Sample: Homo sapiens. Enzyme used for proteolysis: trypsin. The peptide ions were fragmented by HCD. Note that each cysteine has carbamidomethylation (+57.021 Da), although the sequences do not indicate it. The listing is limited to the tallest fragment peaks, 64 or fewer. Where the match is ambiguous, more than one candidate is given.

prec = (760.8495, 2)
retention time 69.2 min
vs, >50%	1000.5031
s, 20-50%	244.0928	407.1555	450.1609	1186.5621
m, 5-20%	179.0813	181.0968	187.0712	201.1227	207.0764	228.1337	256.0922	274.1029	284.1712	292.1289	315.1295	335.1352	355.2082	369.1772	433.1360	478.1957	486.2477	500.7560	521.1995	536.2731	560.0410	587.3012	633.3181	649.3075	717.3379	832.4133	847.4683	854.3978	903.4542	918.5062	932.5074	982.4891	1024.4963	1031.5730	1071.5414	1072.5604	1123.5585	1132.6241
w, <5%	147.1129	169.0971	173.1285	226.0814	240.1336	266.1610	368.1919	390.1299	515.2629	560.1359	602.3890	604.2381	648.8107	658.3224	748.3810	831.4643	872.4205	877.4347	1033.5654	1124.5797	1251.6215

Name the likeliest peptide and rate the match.
  [Carbamyl]-YQDAPAAQFMAHK - 99%

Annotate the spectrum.
m/z 147.11: y1
m/z 169.10: internal AP
m/z 179.08: a1
m/z 187.07: internal DA
m/z 207.08: b1
m/z 240.13: internal APA
m/z 244.09: internal QD
m/z 266.16: y2-H2O
m/z 284.17: y2
m/z 315.13: internal QDA
m/z 335.14: b2
m/z 355.21: y3
m/z 368.19: internal PAAQ
m/z 433.14: b3-NH3
m/z 450.16: b3
m/z 486.25: y4
m/z 500.76: y9++
m/z 515.26: internal PAAQF
m/z 521.20: b4
m/z 536.27: y10++
m/z 633.32: y5
m/z 648.81: y12-H2O++
m/z 649.31: y12-NH3++
m/z 832.41: y7
m/z 903.45: y8
m/z 1000.50: y9
m/z 1071.54: y10
m/z 1186.56: y11

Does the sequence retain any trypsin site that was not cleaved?
Zero missed sites.